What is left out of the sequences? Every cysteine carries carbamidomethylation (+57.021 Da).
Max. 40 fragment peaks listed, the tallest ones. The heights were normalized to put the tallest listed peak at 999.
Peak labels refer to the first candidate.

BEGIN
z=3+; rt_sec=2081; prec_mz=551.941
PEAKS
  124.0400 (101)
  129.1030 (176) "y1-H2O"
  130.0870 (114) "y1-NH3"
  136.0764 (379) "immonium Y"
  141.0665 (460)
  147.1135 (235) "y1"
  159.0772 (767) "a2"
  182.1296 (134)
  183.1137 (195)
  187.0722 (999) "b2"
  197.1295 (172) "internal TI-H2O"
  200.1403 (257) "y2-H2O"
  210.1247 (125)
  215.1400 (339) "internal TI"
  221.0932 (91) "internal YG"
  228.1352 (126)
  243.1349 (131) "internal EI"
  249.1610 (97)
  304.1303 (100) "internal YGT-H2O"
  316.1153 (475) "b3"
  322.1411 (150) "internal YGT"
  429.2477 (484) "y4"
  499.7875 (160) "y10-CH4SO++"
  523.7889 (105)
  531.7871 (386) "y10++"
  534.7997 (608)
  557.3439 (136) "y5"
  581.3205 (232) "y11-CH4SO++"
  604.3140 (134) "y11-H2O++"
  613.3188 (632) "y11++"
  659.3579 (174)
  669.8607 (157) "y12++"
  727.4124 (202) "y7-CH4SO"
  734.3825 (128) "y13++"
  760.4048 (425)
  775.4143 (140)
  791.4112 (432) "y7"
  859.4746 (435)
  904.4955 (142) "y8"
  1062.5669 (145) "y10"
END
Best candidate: GEEIYGTISM(+15.99)KPNAK
Estimated confidence: very strong
Could also be: -
Modified residues: oxidation on M10
From protein: Protein arginine N-methyltransferase 8 (PRMT8, Q9NR22)
Protein positions: 351-365
Protein's organism: Homo sapiens
Precursor neutral mass: 1652.801 Da
Residues the ladder does not order: G1-E2, G6-T7, S9-M10, P12-A14

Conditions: Species of origin: Homo sapiens. Proteolysis was carried out with trypsin. The technique used to fragment the peptides was HCD.